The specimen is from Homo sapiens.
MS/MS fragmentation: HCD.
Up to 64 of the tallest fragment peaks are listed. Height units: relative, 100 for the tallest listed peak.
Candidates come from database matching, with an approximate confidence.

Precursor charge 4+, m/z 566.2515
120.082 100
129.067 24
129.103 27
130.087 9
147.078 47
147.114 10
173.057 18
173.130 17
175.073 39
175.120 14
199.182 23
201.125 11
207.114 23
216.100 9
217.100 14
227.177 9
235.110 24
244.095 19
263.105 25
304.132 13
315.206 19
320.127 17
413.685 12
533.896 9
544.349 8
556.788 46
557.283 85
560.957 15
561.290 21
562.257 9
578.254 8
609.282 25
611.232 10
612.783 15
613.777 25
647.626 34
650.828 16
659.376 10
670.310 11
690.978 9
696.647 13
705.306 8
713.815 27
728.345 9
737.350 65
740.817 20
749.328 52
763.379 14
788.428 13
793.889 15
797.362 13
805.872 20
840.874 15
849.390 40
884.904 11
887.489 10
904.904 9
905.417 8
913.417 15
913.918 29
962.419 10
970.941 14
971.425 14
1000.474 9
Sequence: SSFDGASLASDKNDC[+57.0215]KTESKN[+0.9840]
Match confidence: tentative
Also possible: SSFDGASLASDKN[+0.9840]DC[+57.0215]KTESKN [doubtful]
The fragments leave the site open.
Taxon: Homo sapiens
Neutral mass: 2260.977 Da
Fragment annotation, taking the likeliest candidate: y10²⁺ = 612.783, y12²⁺ = 713.815, y13²⁺ = 749.328, y14²⁺ = 805.872, y15²⁺ = 849.390, y16²⁺ = 884.904, y17²⁺ = 913.417, y17³⁺ = 609.282, y18²⁺ = 970.941, y18³⁺ = 647.626, y19³⁺ = 696.647, b2 = 175.073, y12-NH3²⁺ = 705.306, y13-NH3²⁺ = 740.817, y14-NH3²⁺ = 797.362, y15-NH3²⁺ = 840.874, y17-NH3²⁺ = 904.904, y18-NH3²⁺ = 962.419, b3-H2O = 304.132, b10-H2O = 905.417, a2 = 147.078, internal-GA = 129.067, internal-DG = 173.057, internal-SL-CO = 173.130, internal-SL = 201.125, internal-SF-CO = 207.114, internal-GAS = 216.100, internal-SF-H2O = 217.100, internal-SF = 235.110, internal-DGA = 244.095, internal-FD = 263.105, internal-FDG = 320.127, imm. F = 120.082, y17²⁺ iso1 = 913.918